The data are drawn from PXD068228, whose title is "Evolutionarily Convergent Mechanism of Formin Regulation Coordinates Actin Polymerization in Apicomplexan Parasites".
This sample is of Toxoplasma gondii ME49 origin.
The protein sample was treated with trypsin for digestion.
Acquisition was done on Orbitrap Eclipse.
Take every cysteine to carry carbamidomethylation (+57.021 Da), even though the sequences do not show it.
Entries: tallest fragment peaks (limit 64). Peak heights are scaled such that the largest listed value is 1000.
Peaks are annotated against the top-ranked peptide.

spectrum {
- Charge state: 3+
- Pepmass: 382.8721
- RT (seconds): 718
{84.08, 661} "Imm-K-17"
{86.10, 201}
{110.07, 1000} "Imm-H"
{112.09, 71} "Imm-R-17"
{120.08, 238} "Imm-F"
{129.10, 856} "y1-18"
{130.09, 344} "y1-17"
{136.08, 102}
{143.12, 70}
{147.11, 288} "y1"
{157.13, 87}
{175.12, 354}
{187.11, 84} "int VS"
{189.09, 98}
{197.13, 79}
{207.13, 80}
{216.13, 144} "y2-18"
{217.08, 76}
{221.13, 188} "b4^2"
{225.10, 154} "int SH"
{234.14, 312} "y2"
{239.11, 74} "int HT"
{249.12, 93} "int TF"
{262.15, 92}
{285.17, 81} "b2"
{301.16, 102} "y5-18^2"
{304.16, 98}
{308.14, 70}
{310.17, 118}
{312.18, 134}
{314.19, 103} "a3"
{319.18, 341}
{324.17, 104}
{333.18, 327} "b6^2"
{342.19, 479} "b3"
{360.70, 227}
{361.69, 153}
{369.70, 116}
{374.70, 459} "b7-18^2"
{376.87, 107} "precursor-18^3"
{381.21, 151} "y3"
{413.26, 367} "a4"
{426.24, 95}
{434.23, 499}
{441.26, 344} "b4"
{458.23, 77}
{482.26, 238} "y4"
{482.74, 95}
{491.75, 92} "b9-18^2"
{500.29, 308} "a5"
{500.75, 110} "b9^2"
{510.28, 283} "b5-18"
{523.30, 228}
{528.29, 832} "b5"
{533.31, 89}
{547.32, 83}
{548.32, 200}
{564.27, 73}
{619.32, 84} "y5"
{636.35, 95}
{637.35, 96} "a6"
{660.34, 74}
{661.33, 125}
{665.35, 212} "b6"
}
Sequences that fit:
* RQGVSHTFSK	99%
Modified residues: none
Chemical formula: C49H79N17O15
Mass error: +0.3 ppm
Share of listed intensity explained: 68%
Backbone bonds with an ion: 8 of 9
Protein: Aquarius, putative (TGME49_314410, S8G2P7)
Protein positions: 119-128
Organism: Toxoplasma gondii